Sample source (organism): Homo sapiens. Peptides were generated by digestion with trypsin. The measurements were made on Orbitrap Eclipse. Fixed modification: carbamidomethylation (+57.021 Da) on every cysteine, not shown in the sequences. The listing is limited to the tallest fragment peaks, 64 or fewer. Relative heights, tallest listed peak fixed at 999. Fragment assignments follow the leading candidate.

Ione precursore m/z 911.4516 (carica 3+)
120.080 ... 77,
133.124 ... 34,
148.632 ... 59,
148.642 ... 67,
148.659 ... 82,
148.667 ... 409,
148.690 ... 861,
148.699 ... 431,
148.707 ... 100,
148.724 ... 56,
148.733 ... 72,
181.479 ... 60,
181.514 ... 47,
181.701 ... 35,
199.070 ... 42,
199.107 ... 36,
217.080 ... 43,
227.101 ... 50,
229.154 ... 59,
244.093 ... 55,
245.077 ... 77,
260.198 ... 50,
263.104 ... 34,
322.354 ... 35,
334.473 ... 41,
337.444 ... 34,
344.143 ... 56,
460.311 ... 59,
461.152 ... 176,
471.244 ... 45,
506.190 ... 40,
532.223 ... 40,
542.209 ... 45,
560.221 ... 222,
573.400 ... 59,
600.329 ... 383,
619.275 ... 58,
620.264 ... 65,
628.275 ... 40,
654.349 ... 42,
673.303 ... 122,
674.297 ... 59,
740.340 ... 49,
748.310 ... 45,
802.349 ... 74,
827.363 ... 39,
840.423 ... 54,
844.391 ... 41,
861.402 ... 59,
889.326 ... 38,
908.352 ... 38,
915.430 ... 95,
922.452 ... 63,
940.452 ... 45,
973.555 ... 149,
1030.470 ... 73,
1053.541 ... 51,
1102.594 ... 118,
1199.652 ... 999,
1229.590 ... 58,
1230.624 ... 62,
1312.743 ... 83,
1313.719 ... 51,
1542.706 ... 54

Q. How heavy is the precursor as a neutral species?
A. 2731.333 Da, obtained as 3 × (m/z − 1.00728).

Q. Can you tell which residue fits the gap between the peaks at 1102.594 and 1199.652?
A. Delta = 97.058; match: proline (P) (residue mass 97.053).

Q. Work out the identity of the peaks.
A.
| m/z | ion |
|---|---|
| 260.198 | y2 |
| 460.311 | y4 |
| 573.400 | y5 |
| 973.555 | y9 |
| 1102.594 | y10 |
| 1199.652 | y11 |
| 600.329 | y11^2 |
| 1312.743 | y12 |
| 217.080 | b2 |
| 461.152 | b4 |
| 560.221 | b5 |
| 673.303 | b6 |
| 802.349 | b7 |
| 915.430 | b8 |
| 1030.470 | b9 |
| 199.070 | b2-18 |
| 542.209 | b5-18 |
| 532.223 | a5 |
| 199.107 | internal PE-28 |
| 227.101 | internal PE |
| 244.093 | internal DQ |
| 245.077 | internal DE |
| 263.104 | internal DF |
| 344.143 | internal DEV |
| 471.244 | internal EVIE |
| 506.190 | internal DFDQ |
| 120.080 | immonium F |

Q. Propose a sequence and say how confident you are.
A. DTDEVIELDFDQLPEGDEVISILK
Posterior probability: 0.99

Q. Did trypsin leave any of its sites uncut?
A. Zero missed sites.

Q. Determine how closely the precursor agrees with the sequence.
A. m/z calculated: 911.4515. Resulting error: +0.1 ppm.

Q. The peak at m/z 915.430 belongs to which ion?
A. Ion b8 is the peak at m/z 915.430: the first 8 residues (DTDEVIEL), charge 1+.